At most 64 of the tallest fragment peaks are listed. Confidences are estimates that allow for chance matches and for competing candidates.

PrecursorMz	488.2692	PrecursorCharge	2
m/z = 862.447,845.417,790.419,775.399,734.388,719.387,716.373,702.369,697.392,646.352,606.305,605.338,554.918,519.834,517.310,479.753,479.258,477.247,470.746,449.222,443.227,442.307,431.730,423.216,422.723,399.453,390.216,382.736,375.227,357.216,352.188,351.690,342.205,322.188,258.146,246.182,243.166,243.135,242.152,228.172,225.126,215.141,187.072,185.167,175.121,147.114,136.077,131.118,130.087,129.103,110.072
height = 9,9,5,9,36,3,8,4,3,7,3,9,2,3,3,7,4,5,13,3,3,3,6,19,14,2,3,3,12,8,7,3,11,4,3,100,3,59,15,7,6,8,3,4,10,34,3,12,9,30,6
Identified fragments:
- y1 +K, 147.114
- y3 +GW, 390.216
- y4 +S, 477.247
- y5 +K, 605.338
- y6 +E, 734.388
- y7 +Q, 862.447
- y7++, 431.730
- b2 +LQ, 242.152
- y1-H2O, 129.103
- y1-NH3, 130.087
- y6-H2O, 716.373
- y7-NH3, 845.417
- y7-H2O++, 422.723
- y7-NH3++, 423.216
- b2-NH3, 225.126
- precursor-H2O++, 479.258
- precursor-NH3++, 479.753
Sequences that fit:
1. LQEKSGWK (99%)
Elemental formula: C44H70N12O13 | Calculated monoisotopic mass: 974.5185 Da | Precursor error: +5.4 ppm | Explained intensity: 40% | Bond coverage: 6 of 7 | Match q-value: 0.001 | Source protein: CO dehydrogenase/acetyl-CoA synthase delta subunit, TIM barrel (DEACI_1303, A0A8S0VXF1)

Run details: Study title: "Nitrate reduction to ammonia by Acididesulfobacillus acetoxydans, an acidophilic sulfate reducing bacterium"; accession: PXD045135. Taxonomy: Acididesulfobacillus acetoxydans. Experimental condition: strain: DSM 29876; material: cells; medium: anoxic basal medium with glycerol and yeast extract; time: mid-exponential phase; treatment: nitrate as electron acceptor (20 mM nitrate). Protease for the digest: trypsin. Which instrument and fragmentation? Orbitrap Exploris 480 and HCD.